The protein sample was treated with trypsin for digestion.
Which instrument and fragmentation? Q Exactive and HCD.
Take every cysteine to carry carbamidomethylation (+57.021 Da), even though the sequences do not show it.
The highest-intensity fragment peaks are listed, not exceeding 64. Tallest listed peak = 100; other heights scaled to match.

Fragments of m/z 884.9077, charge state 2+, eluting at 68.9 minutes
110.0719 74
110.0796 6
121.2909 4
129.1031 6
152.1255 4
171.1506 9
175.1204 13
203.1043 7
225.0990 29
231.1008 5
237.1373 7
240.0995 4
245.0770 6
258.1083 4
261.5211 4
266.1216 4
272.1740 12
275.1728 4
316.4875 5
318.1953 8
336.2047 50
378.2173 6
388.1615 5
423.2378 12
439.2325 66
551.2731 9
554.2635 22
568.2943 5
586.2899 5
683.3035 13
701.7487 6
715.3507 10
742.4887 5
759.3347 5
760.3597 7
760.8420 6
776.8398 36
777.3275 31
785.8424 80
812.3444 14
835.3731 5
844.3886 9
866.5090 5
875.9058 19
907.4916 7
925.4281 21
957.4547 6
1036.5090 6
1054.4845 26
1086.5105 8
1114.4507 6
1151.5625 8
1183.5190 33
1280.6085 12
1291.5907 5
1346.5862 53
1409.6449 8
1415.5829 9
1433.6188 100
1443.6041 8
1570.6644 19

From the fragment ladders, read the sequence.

The precursor ion (m/z 884.9077, charge 2+) has a neutral mass of 1767.801 Da.

From a start of water plus a proton (19.018), the y ions read from the C-terminal end:
y1 175.1204: +156.1026 = R
y3 439.2325: +264.1121 = a gap, perhaps T + Y
y4 554.2635: +115.0310 = tentatively D
y5 683.3035: +129.0400 = E
y6 812.3444: +129.0409 = E
y7 925.4281: +113.0837 = L/I
y8 1054.4845: +129.0564 = E
y9 1183.5190: +129.0345 = E
y10 1346.5862: +163.0672 = Y
y11 1433.6188: +87.0326 = S
y12 1570.6644: +137.0456 = H
Last y ion to MH+: 198.14 = tentatively V + V

Series: b; read from: N-terminus; start: a proton (1.007):
b ion 336.2047: +335.1974 = a stretch of undetermined residues
b ion 423.2378: +87.0331 = S
b ion 715.3507: +292.1129 = a gap, perhaps E + Y
b ion 844.3886: +129.0379 = E
b ion 1086.5105: +242.1219 = a gap, perhaps E + L/I, or K + N

So far the sequence reads <198.14>HSYEELEE<115.0310><264.1121>R, with masses in place of the unread parts. L stands for leucine or isoleucine, which have the same mass.

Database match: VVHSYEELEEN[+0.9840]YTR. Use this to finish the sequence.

198.14: VV, 198.137 by calculation
115.0310: N[+0.9840], 115.027 by calculation
264.1121: YT, 264.111 by calculation
Whole peptide: calculated 1767.795 Da, measured 1767.801.

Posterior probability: 99%
Labelled peaks: 175.1204 -> y(1) +R; 439.2325 -> y(3) +YT; 554.2635 -> y(4) +N[+0.9840]; 683.3035 -> y(5) +E; 812.3444 -> y(6) +E; 925.4281 -> y(7) +L; 1054.4845 -> y(8) +E; 1183.5190 -> y(9) +E; 1346.5862 -> y(10) +Y; 1433.6188 -> y(11) +S; 1570.6644 -> y(12) +H; 785.8424 -> y(12)(2+); 835.3731 -> y(13)(2+) +V; 336.2047 -> b(3) +VVH; 423.2378 -> b(4) +S; 715.3507 -> b(6) +YE; 844.3886 -> b(7) +E; 1086.5105 -> b(9) +LE; 1415.5829 -> y(11)-H2O; 776.8398 -> y(12)-H2O(2+); 777.3275 -> y(12)-NH3(2+); 318.1953 -> b(3)-H2O; 568.2943 -> b(5)-H2O; 171.1506 -> a(2); 875.9058 -> precursor-H2O(2+); 225.0990 -> internal HS; 237.1373 -> internal VH; 245.0770 -> internal EN[+0.9840]; 388.1615 -> internal HSY; 110.0719 -> imm. H